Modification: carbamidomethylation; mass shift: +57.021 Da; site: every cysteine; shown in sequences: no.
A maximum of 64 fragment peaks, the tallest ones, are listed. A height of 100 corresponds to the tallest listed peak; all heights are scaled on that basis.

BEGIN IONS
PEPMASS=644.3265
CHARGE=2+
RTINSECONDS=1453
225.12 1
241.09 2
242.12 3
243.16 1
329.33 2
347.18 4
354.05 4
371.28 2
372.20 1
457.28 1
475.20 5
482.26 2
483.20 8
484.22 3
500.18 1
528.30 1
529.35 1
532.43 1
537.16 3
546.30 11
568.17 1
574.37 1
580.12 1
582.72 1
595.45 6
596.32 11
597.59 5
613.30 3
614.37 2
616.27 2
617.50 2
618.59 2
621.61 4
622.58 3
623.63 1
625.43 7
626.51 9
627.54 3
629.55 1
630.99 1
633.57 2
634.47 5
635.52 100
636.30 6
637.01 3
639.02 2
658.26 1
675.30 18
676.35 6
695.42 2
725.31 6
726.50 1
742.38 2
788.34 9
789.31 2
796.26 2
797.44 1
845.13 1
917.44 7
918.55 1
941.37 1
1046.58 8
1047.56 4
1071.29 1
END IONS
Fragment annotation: prec-18^2+ at 635.52 | y6 at 675.30 | y5 at 546.30 | b5-17 at 596.32 | y7 at 788.34 | b4-17 at 483.20 | y9 at 1046.58 | y8 at 917.44 | y6 isotope at 676.35 | b6-17 at 725.31 | y4 at 475.20 | y3 at 347.18 | y9 isotope at 1047.56 | b3-17 at 354.05 | b4-17 isotope at 484.22 | b2 at 242.12 | b5 at 613.30 | b7-17 at 796.26 | b4-18 at 482.26 | y7 isotope at 789.31 | b7-17 isotope at 797.44 | y8 isotope at 918.55 | b6-17 isotope at 726.50
Proposed peptide: QLEELEAQEAK 0.99
Matched intensity: 69% | Backbone bonds with an ion: 7 of 10 | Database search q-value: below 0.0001 | Observed mass: 1286.638 Da | Stretches of unproven order: Q1-L2, E9-K11

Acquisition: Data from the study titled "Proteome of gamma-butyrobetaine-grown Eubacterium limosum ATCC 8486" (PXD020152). Species sampled: Eubacterium limosum. Experimental condition: strain: ATCC 8486; genome: CP019962.1; material: cells; treatment: gamma-butyrobetaine as growth substrate; dose: 50 mM; medium: defined anaerobic low salt medium. The sample was digested using trypsin. Data acquired on Orbitrap Fusion. Fragment m/z values are accurate only to about 0.5.